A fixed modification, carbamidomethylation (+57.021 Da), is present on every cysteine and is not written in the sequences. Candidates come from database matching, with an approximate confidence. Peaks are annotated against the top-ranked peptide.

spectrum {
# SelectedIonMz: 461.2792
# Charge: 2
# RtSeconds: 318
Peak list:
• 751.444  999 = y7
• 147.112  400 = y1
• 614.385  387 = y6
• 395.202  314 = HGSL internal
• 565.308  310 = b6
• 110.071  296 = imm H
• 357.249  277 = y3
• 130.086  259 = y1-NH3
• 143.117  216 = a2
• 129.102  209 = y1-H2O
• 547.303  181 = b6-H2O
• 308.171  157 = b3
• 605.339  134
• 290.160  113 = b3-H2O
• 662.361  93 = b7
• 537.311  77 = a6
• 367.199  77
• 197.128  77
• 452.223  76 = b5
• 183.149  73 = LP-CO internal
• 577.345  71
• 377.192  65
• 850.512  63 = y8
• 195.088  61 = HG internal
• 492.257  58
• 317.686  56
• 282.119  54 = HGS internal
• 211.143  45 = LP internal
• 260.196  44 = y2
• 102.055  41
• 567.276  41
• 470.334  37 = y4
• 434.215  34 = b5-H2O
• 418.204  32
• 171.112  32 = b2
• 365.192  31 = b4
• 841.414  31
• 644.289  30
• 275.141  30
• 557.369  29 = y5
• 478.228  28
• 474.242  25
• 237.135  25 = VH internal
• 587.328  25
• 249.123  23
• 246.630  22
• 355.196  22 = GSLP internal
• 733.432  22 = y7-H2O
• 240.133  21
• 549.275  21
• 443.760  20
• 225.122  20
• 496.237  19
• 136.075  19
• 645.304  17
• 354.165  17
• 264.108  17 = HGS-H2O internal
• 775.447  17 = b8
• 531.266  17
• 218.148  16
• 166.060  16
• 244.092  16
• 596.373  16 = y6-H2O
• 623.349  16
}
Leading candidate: AVHGSLPIK
Chance of being right: 99%
Modified residues: none
Elemental formula: C42H72N12O11
Precursor mass error: -0.5 ppm
Share of listed intensity explained: 82%
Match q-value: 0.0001
Precursor neutral mass: 920.544 Da

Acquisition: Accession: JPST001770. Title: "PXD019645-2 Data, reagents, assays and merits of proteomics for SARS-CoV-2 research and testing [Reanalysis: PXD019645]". Proteolysis was carried out with trypsin. Note that the instrument was Orbitrap Fusion Lumos.